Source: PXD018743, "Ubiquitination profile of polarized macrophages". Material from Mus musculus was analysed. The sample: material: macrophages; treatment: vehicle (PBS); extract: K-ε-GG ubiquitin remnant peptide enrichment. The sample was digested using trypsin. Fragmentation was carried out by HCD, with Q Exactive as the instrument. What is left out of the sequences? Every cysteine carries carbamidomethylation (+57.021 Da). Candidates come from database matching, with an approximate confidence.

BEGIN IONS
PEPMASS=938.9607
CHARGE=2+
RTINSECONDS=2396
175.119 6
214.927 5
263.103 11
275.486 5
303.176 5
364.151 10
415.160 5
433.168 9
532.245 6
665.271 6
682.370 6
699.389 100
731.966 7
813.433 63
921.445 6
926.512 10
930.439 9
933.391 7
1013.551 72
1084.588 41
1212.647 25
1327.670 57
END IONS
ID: FDTSVDQASINPGK[GG]QR (0.99)
Modifications: a diglycine remnant of ubiquitin on K14
Share of listed intensity explained: 94%
Backbone bonds with an ion: 11 of 15
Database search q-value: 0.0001
Source protein: Hexokinase-3 (Hk3, Q3TRM8)
Position in protein: 730-745
Protein's organism: Mus musculus
Observed mass: 1875.907 Da
Order taken from the database: F1-D2, S4-V5, P12-K14
Peak assignments: y1 (175.119), b2 (263.103), y2 (303.176), b3 (364.151), b4-H2O (433.168), b5-H2O (532.245), b6 (665.271), y5-NH3 (682.370), y5 (699.389), y6 (813.433), y7 (926.512), p-NH3^2 (930.439), b9-H2O (933.391), y8 (1013.551), y9 (1084.588), y10 (1212.647), y11 (1327.670)